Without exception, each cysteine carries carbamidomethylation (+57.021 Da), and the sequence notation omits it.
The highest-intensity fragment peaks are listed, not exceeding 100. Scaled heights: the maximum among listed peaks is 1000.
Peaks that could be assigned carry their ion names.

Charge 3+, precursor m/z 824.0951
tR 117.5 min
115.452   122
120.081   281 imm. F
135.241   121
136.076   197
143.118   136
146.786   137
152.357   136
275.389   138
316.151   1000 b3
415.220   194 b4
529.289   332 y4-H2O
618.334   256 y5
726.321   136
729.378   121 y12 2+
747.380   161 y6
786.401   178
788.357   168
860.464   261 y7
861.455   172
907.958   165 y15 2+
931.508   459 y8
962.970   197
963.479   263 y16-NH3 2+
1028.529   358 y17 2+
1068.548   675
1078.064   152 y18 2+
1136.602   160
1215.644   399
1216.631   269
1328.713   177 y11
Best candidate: SDLVLQDELELFHALEAW[Oxidation]LGR
Estimated confidence: 70%
Precursor neutral mass: 2469.263 Da

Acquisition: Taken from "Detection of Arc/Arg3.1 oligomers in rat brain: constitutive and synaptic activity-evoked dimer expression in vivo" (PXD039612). Source species: Rattus norvegicus. The study asks whether Arc/Arg3.1 forms oligomers in mammalian brain, using in situ crosslinking, Arc immunoprecipitation and SDS-PAGE. Gel bands matching Arc monomer, dimer or oligomer sizes were excised and analysed by LC-MS/MS to confirm Arc in them. Dentate gyrus tissue after LTP induction in rats was compared with contralateral control tissue by immunoblotting. The protease used was trypsin. The mass spectrometer used was Orbitrap Exploris 480, with HCD as the fragmentation method.